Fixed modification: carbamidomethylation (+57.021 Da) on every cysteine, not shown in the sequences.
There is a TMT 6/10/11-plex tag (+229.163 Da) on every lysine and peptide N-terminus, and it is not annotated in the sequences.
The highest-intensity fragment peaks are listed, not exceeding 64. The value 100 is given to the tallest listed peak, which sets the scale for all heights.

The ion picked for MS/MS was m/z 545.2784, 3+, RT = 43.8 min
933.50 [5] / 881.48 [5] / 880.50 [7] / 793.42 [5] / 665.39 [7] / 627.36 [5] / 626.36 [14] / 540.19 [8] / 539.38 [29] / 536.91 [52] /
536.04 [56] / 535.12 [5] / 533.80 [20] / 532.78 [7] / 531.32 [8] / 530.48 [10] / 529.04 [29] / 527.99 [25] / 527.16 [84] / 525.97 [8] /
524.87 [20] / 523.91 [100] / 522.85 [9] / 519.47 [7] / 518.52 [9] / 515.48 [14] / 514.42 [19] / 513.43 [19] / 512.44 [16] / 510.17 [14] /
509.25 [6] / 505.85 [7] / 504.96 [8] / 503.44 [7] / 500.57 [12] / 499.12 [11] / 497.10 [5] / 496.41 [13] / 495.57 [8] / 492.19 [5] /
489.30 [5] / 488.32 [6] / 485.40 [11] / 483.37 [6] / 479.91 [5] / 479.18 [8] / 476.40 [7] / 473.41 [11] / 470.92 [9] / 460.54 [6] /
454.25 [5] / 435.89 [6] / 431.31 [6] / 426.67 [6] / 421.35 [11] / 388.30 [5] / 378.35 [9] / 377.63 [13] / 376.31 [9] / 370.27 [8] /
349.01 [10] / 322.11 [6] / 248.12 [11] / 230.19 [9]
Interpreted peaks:
y1 +K: 376.31
y2 +C: 536.04
y3 +E: 665.39
y4 +Q: 793.42
y5 +S: 880.50
y6++ +Q: 504.96
b3 +MQH: 626.36
b4++ +Q: 377.63
b5++ +S: 421.35
b6++ +Q: 485.40
precursor-H2O+++: 539.38
b3 isotope: 627.36
y5 isotope: 881.48
Match: MQHQSQECK (very high, 99%)
Theoretical neutral mass: 1632.8118 Da | Precursor mass error: +1.0 ppm | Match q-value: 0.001 | Protein match: Ubiquitin carboxyl-terminal hydrolase 30 (USP30, Q70CQ3) | Taxon: Homo sapiens

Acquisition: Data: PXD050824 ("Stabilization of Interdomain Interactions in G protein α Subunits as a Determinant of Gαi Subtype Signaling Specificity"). Material from Homo sapiens was analysed. Cleaved with trypsin. Fragmentation: CID; instrument: Orbitrap Fusion. Fragments were measured at unit resolution, so match them within 0.5 m/z.